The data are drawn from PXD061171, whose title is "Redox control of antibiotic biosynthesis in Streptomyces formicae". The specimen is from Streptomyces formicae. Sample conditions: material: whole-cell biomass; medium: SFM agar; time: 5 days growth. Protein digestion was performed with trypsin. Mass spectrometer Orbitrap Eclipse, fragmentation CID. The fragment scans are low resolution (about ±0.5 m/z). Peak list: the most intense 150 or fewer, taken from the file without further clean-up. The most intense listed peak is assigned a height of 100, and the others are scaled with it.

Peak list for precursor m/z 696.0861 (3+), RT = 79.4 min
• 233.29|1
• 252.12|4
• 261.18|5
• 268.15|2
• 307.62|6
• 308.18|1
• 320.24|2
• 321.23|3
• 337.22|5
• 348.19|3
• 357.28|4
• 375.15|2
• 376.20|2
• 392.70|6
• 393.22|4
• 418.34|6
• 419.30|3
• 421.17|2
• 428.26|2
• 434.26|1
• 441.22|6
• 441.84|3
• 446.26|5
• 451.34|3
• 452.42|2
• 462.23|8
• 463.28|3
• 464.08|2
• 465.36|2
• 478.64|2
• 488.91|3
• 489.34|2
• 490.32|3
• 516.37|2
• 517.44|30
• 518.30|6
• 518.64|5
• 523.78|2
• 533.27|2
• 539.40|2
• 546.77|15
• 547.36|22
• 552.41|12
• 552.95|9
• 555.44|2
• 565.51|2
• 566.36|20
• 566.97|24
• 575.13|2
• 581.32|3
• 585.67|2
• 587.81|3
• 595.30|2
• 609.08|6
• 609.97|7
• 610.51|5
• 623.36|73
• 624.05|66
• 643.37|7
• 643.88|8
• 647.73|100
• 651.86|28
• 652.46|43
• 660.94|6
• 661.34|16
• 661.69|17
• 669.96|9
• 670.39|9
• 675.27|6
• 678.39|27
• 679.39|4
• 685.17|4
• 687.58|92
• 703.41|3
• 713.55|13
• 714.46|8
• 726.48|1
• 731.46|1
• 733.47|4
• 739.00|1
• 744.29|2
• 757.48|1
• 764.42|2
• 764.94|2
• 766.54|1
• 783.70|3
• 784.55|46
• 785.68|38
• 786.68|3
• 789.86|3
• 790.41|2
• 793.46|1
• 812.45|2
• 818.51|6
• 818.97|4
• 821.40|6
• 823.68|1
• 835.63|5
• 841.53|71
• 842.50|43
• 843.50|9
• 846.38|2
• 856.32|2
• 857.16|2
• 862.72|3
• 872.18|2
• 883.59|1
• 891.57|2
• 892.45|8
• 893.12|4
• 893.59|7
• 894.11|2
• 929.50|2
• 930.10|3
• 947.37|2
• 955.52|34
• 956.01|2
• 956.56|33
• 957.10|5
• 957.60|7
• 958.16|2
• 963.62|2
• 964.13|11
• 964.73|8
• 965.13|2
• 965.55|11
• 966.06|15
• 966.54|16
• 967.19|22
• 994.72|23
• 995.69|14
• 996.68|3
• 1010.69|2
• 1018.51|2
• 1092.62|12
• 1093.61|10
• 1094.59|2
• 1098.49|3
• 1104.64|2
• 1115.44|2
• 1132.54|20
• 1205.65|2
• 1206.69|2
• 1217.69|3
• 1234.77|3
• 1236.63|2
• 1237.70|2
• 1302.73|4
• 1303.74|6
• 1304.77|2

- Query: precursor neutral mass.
  First m/z − 1.00728, then × 3: 2085.236 Da.

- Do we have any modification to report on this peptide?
  Reportable modification: yes; a TMTpro tag on the N-terminus.

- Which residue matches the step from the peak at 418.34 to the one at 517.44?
  That is a gap of 99.10, so it matches valine (V) (residue mass 99.07).

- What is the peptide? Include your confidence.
  (tmtpro)-LVPVAPLHNPANITGIR
Confidence in the match: 99%
Runners-up: none close

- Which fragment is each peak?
  446.26 y4, 841.53 y8, 955.52 y9 +N, 1092.62 y10 +H, 546.77 y10++, 1302.73 y12 +PL, 651.86 y12++, 687.58 y13++ +A, 418.34 b1 +(tmtpro)-L, 517.44 b2 +V, 713.55 b4 +PV, 784.55 b5 +A, 994.72 b7 +PL, 566.36 b8++ +H, 623.36 b9++ +N, 678.39 y13-H2O++, 518.30 b2 isotope, 714.46 b4 isotope, 842.50 y8 isotope, 995.69 b7 isotope, 1093.61 y10 isotope

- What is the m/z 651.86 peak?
  m/z: 651.86 | Ion: y12++ | Description: the last 12 residues (PLHNPANITGIR), charge 2+

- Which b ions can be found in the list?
  b1, b2, b4, b5, b7, b8 and b9.